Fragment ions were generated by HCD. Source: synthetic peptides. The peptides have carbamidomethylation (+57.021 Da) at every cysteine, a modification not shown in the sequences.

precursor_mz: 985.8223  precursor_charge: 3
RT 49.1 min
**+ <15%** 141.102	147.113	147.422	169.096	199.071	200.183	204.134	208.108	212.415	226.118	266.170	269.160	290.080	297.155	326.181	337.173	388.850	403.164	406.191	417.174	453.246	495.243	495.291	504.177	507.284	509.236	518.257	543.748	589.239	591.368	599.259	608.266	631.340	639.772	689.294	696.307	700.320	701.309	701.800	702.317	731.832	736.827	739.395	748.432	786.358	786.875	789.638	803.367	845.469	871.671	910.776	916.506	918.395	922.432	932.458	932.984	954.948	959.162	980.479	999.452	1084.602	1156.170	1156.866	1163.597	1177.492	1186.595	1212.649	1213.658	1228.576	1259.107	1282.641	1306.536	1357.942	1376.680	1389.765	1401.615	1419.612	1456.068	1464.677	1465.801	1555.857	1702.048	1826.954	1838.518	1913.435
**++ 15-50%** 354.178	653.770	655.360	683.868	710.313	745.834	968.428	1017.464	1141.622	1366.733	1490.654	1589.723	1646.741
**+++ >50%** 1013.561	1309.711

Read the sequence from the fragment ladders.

The neutral mass calculated from the precursor m/z 985.8223 and charge 3+ is 2954.445 Da.

For the y series, read from the C-terminus and start from water plus a proton (19.018):
y1 147.113: +128.095 = K
y2 204.134: +57.021 = G
y? 518.257: +314.123 = a gap that fits Q + W (order open)
y? 631.340: +113.083 = L/I
y? 845.469: +214.129 = a gap that fits L/I + T (order open)
y? 916.506: +71.037 = A
y? 1013.561: +97.055 = P
y? 1084.602: +71.041 = A
y? 1141.622: +57.020 = G
y? 1212.649: +71.027 = A
y? 1309.711: +97.062 = P
y? 1366.733: +57.022 = G
y? 1465.801: +99.068 = V
The last y ion falls 1489.65 short of MH+, which corresponds to an open gap

b ions: N-terminus first, starting mass one proton (1.007):
b? 589.239: +588.232 = an open gap
b? 702.317: +113.078 = L/I
b? 803.367: +101.050 = T
b? 918.395: +115.028 = D
b? 1017.464: +99.069 = V
b? 1177.492: +160.028 = C(+57.02)
b? 1306.536: +129.044 = E
b? 1419.612: +113.076 = L/I
b? 1490.654: +71.042 = A
b? 1589.723: +99.069 = V
b? 1646.741: +57.018 = G

Putting the steps together: [gap 588.232]LTDVCELAVGPAGAPA[gap 214.129]L[gap 314.123]GK. This is not a full sequence. Leu and Ile weigh the same, so both are written L.

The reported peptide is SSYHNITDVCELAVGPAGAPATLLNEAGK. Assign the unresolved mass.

588.232 = SSYHN (calculated 588.229)
214.129 = TL (calculated 214.132)
314.123 = NEA (calculated 314.123)
Calculated mass 2954.444 Da; observed 2954.445 Da.

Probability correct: 0.99
Interpreted peaks: 141.102 internal PA-28; 147.113 y1; 169.096 internal PA; 204.134 y2; 226.118 internal GPA; 290.080 internal CE; 297.155 internal PAGA; 403.164 internal CEL; 504.177 internal DVCE; 507.284 y10^2; 509.236 b9^2; 518.257 y5; 589.239 b5; 631.340 y6; 653.770 b11^2; 655.360 y14^2; 683.868 y15^2; 701.309 b12-18^2; 701.800 b12-17^2; 702.317 b6; 710.313 b12^2; 736.827 b13-18^2; 745.834 b13^2; 786.358 b14-18^2; 803.367 b7; 845.469 y8; 916.506 y9; 918.395 b8; 999.452 b9-18; 1013.561 y10; 1017.464 b9; 1084.602 y11; 1141.622 y12; 1177.492 b10; 1212.649 y13; 1213.658 y13 M+1; 1306.536 b11; 1309.711 y14; 1366.733 y15; 1401.615 b12-18; 1419.612 b12; 1465.801 y16; 1490.654 b13; 1589.723 b14; 1646.741 b15